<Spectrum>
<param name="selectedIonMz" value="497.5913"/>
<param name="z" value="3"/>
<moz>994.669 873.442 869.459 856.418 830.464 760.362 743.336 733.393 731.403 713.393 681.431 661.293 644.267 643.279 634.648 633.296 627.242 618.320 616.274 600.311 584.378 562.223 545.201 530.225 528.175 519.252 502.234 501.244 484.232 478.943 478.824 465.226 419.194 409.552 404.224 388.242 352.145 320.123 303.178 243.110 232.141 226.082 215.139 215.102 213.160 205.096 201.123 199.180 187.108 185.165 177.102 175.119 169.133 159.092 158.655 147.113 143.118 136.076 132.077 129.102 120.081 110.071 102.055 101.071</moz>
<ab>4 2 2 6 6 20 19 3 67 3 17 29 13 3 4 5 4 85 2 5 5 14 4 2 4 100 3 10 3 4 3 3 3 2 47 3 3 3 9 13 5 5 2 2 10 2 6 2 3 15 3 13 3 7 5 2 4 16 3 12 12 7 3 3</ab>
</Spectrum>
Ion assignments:
m/z 175.119: y1 +R
m/z 232.141: y2 +G
m/z 303.178: y3 +A
m/z 404.224: y4 +T
m/z 519.252: y5 +D
m/z 618.320: y6 +V
m/z 731.403: y7 +L
m/z 830.464: y8 +V
m/z 243.110: b2 +NQ
m/z 562.223: b5 +GFD
m/z 661.293: b6 +V
m/z 760.362: b7 +V
m/z 873.442: b8 +L
m/z 501.244: y5-H2O
m/z 600.311: y6-H2O
m/z 713.393: y7-H2O
m/z 226.082: b2-NH3
m/z 545.201: b5-NH3
m/z 643.279: b6-H2O
m/z 644.267: b6-NH3
m/z 743.336: b7-NH3
m/z 856.418: b8-NH3
m/z 633.296: a6
m/z 177.102: internal-GF-CO
m/z 185.165: internal-VL-CO
m/z 187.108: internal-DV-CO
m/z 205.096: internal-GF
m/z 213.160: internal-VL
m/z 215.102: internal-DV
m/z 320.123: internal-GFD
m/z 419.194: internal-GFDV
m/z 101.071: imm(Q)
m/z 120.081: imm(F)
Call: NQGFDVVLVDTAGR - very high
Modified residues: none; Intensity explained: 79%; Bond coverage: 10 of 13; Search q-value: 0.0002; Protein match: Signal recognition particle receptor subunit alpha (SRPRA, P08240)

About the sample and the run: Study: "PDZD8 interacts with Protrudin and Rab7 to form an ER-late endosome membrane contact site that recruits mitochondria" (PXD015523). The material is from Homo sapiens. Sample details: strain: HCT116; material: cells; treatment: DSP crosslinking; extract: immunoprecipitation, on-bead tryptic digest. Proteins were subjected to digestion with trypsin. The experiment used Q Exactive Plus as its mass spectrometer. The peak lists were processed by MaxQuant, which moves fragments of known charge to their 1+ m/z.